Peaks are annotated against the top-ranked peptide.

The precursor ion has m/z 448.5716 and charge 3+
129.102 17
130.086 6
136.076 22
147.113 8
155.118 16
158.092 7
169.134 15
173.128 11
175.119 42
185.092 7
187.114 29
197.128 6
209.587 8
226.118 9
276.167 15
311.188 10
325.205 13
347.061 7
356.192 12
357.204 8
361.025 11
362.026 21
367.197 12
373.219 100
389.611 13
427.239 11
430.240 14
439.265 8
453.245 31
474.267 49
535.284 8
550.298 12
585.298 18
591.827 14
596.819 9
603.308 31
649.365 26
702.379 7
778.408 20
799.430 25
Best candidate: unknown

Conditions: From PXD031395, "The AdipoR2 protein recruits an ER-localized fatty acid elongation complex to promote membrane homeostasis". The study's record names Caenorhabditis elegans and Homo sapiens. Sample details: strain: HEK293; material: cells; extract: anti-HA immunoprecipitate; method: Q Exactive HF, HCD. Peptides were produced with trypsin as the protease. The peptide ions were fragmented by HCD.